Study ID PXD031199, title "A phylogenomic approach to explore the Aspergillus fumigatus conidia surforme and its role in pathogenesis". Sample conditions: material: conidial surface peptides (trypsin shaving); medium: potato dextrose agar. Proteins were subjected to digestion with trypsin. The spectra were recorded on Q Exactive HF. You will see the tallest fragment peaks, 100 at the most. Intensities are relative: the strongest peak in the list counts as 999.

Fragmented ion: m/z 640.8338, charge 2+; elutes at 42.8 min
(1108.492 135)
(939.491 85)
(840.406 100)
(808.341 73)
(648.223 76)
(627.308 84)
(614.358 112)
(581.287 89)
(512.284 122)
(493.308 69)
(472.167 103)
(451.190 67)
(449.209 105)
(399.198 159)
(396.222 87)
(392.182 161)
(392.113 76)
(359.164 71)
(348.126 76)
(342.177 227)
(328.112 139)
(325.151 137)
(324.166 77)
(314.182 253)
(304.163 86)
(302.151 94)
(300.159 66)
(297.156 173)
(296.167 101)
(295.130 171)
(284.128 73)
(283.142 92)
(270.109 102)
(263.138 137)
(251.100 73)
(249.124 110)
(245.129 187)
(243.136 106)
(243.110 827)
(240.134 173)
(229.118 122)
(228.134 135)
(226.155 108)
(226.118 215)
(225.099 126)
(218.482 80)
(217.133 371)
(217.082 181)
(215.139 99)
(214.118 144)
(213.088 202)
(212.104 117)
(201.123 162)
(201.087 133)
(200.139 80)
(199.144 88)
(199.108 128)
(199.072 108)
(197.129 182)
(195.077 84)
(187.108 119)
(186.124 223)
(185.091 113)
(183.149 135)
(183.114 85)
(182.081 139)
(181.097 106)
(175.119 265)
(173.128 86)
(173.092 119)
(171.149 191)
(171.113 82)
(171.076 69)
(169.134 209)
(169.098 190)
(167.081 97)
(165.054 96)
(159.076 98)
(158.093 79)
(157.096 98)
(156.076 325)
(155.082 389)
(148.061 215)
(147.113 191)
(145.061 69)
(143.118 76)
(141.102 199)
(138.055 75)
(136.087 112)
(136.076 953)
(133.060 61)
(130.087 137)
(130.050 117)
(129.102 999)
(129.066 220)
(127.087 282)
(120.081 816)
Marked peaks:
y1 +H	156.076
y4 +GVS	399.198
y5 +L	512.284
y6 +D	627.308
y8 +VN	840.406
b2 +GA	129.066
b3 +N	243.110
b4 +V	342.177
b10	939.491
b3-18	225.099
b4-18	324.166
b4-17	325.151
a4	314.182
Top candidate: GANVVVNDLGVSH
How sure: near certain, 99%
Modified residues: none
Formula: C54H89N17O19
Theoretical neutral mass: 1279.6521 Da
Precursor error: +0.8 ppm
Bonds covered: 9 of 12
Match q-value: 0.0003
Peptide ends: one end was not made by the enzyme
Stretches of unproven order: G1-A2, V6-N7, V11-S12